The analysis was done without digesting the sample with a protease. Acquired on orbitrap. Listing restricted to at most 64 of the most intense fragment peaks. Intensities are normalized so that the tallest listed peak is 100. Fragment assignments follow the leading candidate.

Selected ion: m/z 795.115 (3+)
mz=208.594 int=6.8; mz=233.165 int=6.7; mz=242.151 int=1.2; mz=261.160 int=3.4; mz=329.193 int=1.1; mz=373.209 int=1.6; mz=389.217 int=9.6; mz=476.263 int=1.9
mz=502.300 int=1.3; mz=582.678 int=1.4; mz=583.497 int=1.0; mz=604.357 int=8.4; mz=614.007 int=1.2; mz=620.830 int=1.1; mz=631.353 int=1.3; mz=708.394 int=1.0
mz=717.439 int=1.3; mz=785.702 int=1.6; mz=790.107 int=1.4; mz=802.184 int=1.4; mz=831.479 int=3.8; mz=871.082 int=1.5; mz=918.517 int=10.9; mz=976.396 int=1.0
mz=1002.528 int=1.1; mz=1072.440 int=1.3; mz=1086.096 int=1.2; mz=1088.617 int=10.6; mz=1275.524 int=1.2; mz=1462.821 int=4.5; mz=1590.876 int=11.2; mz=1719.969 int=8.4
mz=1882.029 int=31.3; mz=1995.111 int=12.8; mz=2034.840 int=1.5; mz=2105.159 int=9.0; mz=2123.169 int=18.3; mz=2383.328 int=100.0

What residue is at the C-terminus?
G (glycine).

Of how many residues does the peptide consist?
21 amino acid residues.

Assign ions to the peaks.
mz,ion
233.17,a2
242.15,LQ internal
261.16,b2
329.19,y3
389.22,b3
476.26,y4
502.30,b4
604.36,y5
708.39,y19+++
717.44,y6
831.48,y7
918.52,y8
1088.62,y10
1462.82,y14
1590.88,y15
1882.03,y17
1995.11,y18
2105.16,y19-H2O
2123.17,y19
2383.33,parent

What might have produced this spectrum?
1. FLQIYKQGGFLGLSNIKFRPG [0.99]